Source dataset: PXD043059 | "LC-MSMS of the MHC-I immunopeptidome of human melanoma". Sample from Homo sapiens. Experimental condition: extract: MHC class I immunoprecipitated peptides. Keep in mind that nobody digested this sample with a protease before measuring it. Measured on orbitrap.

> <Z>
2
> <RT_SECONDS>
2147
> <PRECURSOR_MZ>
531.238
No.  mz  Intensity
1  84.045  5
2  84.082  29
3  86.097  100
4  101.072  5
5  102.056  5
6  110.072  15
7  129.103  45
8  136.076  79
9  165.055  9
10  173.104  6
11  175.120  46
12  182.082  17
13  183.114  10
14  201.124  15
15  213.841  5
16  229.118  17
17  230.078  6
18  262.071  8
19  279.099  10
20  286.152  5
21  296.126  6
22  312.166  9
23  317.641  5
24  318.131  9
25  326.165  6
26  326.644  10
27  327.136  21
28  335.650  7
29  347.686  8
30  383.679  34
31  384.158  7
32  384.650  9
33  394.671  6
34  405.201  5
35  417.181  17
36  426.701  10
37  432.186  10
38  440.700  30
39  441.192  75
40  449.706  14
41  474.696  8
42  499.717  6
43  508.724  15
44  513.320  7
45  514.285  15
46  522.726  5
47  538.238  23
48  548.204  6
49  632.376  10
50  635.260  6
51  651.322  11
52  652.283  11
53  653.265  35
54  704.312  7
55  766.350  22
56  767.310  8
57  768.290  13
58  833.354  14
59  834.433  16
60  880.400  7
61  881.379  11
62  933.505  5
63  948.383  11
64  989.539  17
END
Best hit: LDERHDNY
Reliability: 0.99
Molecular formula: C44H64N14O17 | Calculated monoisotopic mass: 1060.4574 Da | Explained intensity: 47% | Organism: Homo sapiens | Neutral mass: 1060.461 Da | Order not fixed by the main ion series: R4-H5
Fragment annotation: 84.045 = Imm-E-H2O; 86.097 = Imm-L/I; 102.056 = Imm-E; 110.072 = Imm-H; 136.076 = Imm-Y; 182.082 = y1; 201.124 = a2; 229.118 = b2; 230.078 = internal DN; 279.099 = y2-NH3; 286.152 = internal ER; 296.126 = y2; 326.165 = b5^2; 383.679 = b6^2; 417.181 = y6^2; 432.186 = b7-NH3^2; 440.700 = b7^2; 474.696 = y7^2; 522.726 = p-NH3^2; 538.238 = internal DERH; 651.322 = b5; 704.312 = y5; 766.350 = b6; 833.354 = y6; 880.400 = b7; 948.383 = y7